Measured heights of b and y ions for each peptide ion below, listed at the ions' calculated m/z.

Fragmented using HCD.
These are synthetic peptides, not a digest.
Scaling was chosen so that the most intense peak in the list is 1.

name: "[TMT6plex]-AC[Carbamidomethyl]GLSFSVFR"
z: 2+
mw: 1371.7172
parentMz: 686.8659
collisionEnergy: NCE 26
ions:
  175.119: 1.000  # y(1)
  301.207: 0.650  # b(1)
  322.187: 0.120  # y(2)
  461.238: 0.210  # b(2)
  631.344: 0.340  # b(4)
  718.376: 0.310  # b(5)
  742.388: 0.210  # y(6)
  865.444: 0.240  # b(6)
  912.494: 0.280  # y(8)
  952.476: 0.540  # b(7)
  1051.544: 0.780  # b(8)
  1072.524: 0.650  # y(9)
  1198.613: 0.650  # b(9)

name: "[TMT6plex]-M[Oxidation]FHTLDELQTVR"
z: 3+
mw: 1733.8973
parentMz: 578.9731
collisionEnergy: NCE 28
ions:
  175.119: 0.200  # y(1)
  274.187: 0.050  # y(2)
  331.170: 0.610  # b(3)(2+)
  375.235: 0.170  # y(3)
  377.206: 0.040  # b(1)
  381.694: 0.860  # b(4)(2+)
  438.236: 0.190  # b(5)(2+)
  495.749: 0.450  # b(6)(2+)
  503.294: 0.390  # y(4)
  524.274: 0.100  # b(2)
  537.793: 0.050  # y(9)(2+)
  560.271: 0.440  # b(7)(2+)
  606.323: 0.020  # y(10)(2+)
  616.378: 0.350  # y(5)
  616.813: 0.130  # b(8)(2+)
  661.333: 0.260  # b(3)
  679.857: 0.020  # y(11)(2+)
  680.842: 0.080  # b(9)(2+)
  731.366: 0.020  # b(10)(2+)
  745.420: 0.420  # y(6)
  762.381: 0.030  # b(4)
  860.447: 1.000  # y(7)
  973.531: 0.510  # y(8)
  1074.579: 0.270  # y(9)
  1232.618: 0.020  # b(8)

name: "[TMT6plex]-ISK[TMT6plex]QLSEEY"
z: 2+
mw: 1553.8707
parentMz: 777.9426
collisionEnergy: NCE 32
ions:
  182.081: 0.060  # y(1)
  311.124: 0.020  # y(2)
  343.254: 0.280  # b(1)
  430.286: 0.090  # b(2)
  458.305: 0.400  # b(4)(2+)
  514.847: 0.490  # b(5)(2+)
  558.363: 0.440  # b(6)(2+)
  622.884: 0.910  # b(7)(2+)
  687.406: 1.000  # b(8)(2+)
  787.544: 0.060  # b(3)
  915.603: 0.110  # b(4)
  1028.687: 0.050  # b(5)
  1115.719: 0.050  # b(6)
  1125.599: 0.080  # y(7)
  1212.631: 0.360  # y(8)
  1244.761: 0.040  # b(7)

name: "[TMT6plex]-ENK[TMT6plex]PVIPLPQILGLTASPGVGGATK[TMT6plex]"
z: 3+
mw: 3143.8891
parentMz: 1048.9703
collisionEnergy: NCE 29
ions:
  359.213: 0.020  # b(1)
  376.276: 0.070  # y(1)
  415.760: 0.020  # b(3)(2+)
  458.277: 0.220  # y(8)(2+)
  477.323: 0.080  # y(2)
  501.793: 0.050  # y(9)(2+)
  513.821: 0.070  # b(5)(2+)
  548.361: 0.040  # y(3)
  570.363: 0.340  # b(6)(2+)
  605.382: 0.080  # y(4)
  618.889: 0.060  # b(7)(2+)
  644.377: 0.010  # y(12)(2+)
  662.403: 0.340  # y(5)
  675.431: 0.470  # b(8)(2+)
  723.958: 0.020  # b(9)(2+)
  761.472: 0.050  # y(6)
  787.987: 0.480  # b(10)(2+)
  818.493: 0.110  # y(7)
  830.514: 0.190  # b(3)
  844.529: 0.470  # b(11)(2+)
  898.528: 0.050  # y(17)(2+)
  901.071: 0.350  # b(12)(2+)
  915.546: 1.000  # y(8)
  929.582: 0.490  # b(13)(2+)
  986.124: 0.220  # b(14)(2+)
  1002.578: 0.460  # y(9)
  1003.596: 0.160  # y(19)(2+)
  1026.635: 0.110  # b(5)
  1036.648: 0.130  # b(15)(2+)
  1072.166: 0.030  # b(16)(2+)
  1073.615: 0.290  # y(10)
  1115.682: 0.110  # b(17)(2+)
  1139.719: 0.570  # b(6)
  1174.663: 0.350  # y(11)
  1236.772: 0.010  # b(7)
  1287.747: 0.070  # y(12)
  1344.768: 0.280  # y(13)
  1349.856: 0.420  # b(8)
  1457.853: 0.130  # y(14)
  1570.937: 0.030  # y(15)
  1574.967: 0.040  # b(10)
  1688.051: 0.040  # b(11)
  1796.048: 0.040  # y(17)
  1801.135: 0.030  # b(12)
  1858.157: 0.020  # b(13)

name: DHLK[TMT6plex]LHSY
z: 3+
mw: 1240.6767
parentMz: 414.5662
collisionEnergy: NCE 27
ions:
  182.081: 0.960  # y(1)
  253.093: 1.000  # b(2)
  269.113: 0.630  # y(2)
  362.221: 0.570  # b(4)(2+)
  366.177: 0.210  # b(3)
  406.172: 0.090  # y(3)
  418.763: 0.370  # b(5)(2+)
  438.761: 0.160  # y(5)(2+)
  487.293: 0.270  # b(6)(2+)
  495.303: 0.590  # y(6)(2+)
  519.256: 0.060  # y(4)
  530.809: 0.210  # b(7)(2+)
  723.435: 0.110  # b(4)
  836.519: 0.140  # b(5)

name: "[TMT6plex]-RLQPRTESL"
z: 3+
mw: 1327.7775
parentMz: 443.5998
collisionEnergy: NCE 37
ions:
  132.102: 1.000  # y(1)
  193.639: 0.475  # b(1)(2+)
  219.134: 0.675  # y(2)
  250.181: 0.050  # b(2)(2+)
  314.211: 0.400  # b(3)(2+)
  362.737: 0.075  # b(4)(2+)
  386.271: 0.100  # b(1)
  440.788: 0.075  # b(5)(2+)
  491.311: 0.050  # b(6)(2+)
  499.355: 0.500  # b(2)
  555.833: 0.175  # b(7)(2+)
  605.325: 0.050  # y(5)
  627.414: 0.100  # b(3)
  702.378: 0.525  # y(6)
  830.437: 0.125  # y(7)
  943.521: 0.125  # y(8)

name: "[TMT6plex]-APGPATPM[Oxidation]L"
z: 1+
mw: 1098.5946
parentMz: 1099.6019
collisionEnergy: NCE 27
ions:
  301.207: 0.200  # b(1)
  376.190: 0.160  # y(3)
  398.260: 0.030  # b(2)
  455.282: 0.080  # b(3)
  477.238: 0.040  # y(4)
  623.371: 0.160  # b(5)
  645.328: 0.070  # y(6)
  702.349: 0.020  # y(7)
  724.419: 0.790  # b(6)
  799.402: 1.000  # y(8)
  968.507: 0.040  # b(8)

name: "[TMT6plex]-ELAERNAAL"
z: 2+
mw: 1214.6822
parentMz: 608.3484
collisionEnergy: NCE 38
ions:
  132.102: 0.250  # y(1)
  203.139: 0.300  # y(2)
  274.176: 0.020  # y(3)
  359.213: 0.870  # b(1)
  388.219: 0.020  # y(4)
  414.742: 0.890  # b(5)(2+)
  471.764: 0.580  # b(6)(2+)
  472.297: 0.570  # b(2)
  507.283: 0.510  # b(7)(2+)
  542.801: 0.740  # b(8)(2+)
  543.334: 1.000  # b(3)
  544.320: 0.550  # y(5)
  672.377: 0.790  # b(4)
  673.363: 0.180  # y(6)
  744.400: 0.390  # y(7)
  828.478: 0.040  # b(5)
  857.484: 0.620  # y(8)
  942.521: 0.020  # b(6)
  1013.558: 0.020  # b(7)
  1084.595: 0.020  # b(8)

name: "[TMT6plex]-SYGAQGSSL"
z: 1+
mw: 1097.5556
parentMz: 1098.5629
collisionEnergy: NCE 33
ions:
  219.134: 0.020  # y(2)
  306.166: 0.010  # y(3)
  317.202: 0.590  # b(1)
  363.187: 0.010  # y(4)
  480.266: 0.620  # b(2)
  491.246: 0.070  # y(5)
  537.287: 0.650  # b(3)
  562.283: 0.020  # y(6)
  608.324: 1.000  # b(4)
  619.305: 0.010  # y(7)
  736.383: 0.970  # b(5)
  782.368: 0.070  # y(8)
  793.404: 0.490  # b(6)
  880.436: 0.500  # b(7)
  967.468: 0.310  # b(8)

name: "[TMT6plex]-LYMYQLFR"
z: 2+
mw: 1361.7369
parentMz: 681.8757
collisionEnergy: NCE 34
ions:
  175.119: 1.000  # y(1)
  322.187: 0.090  # y(2)
  343.254: 0.750  # b(1)
  435.271: 0.100  # y(3)
  506.318: 0.430  # b(2)
  563.330: 0.080  # y(4)
  637.358: 0.750  # b(3)
  726.393: 0.190  # y(5)
  800.421: 0.400  # b(4)
  857.434: 0.270  # y(6)
  928.480: 0.800  # b(5)
  1020.497: 0.820  # y(7)
  1041.564: 0.560  # b(6)
  1188.632: 0.150  # b(7)

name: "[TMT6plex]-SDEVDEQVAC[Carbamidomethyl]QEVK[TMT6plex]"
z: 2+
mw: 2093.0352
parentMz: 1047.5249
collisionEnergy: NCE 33
ions:
  317.202: 0.160  # b(1)
  376.276: 0.940  # y(1)
  432.229: 0.730  # b(2)
  475.344: 0.510  # y(2)
  561.272: 0.470  # b(3)
  604.387: 0.300  # y(3)
  660.340: 0.360  # b(4)
  732.445: 0.230  # y(4)
  775.367: 1.000  # b(5)
  892.476: 0.460  # y(5)
  904.410: 0.420  # b(6)
  963.513: 0.730  # y(6)
  1032.468: 0.780  # b(7)
  1062.582: 0.270  # y(7)
  1131.537: 0.520  # b(8)
  1190.640: 0.140  # y(8)
  1202.574: 0.330  # b(9)
  1319.683: 0.320  # y(9)
  1362.604: 0.040  # b(10)
  1434.710: 0.160  # y(10)
  1490.663: 0.040  # b(11)
  1619.706: 0.160  # b(12)
  1662.821: 0.050  # y(12)
  1718.774: 0.100  # b(13)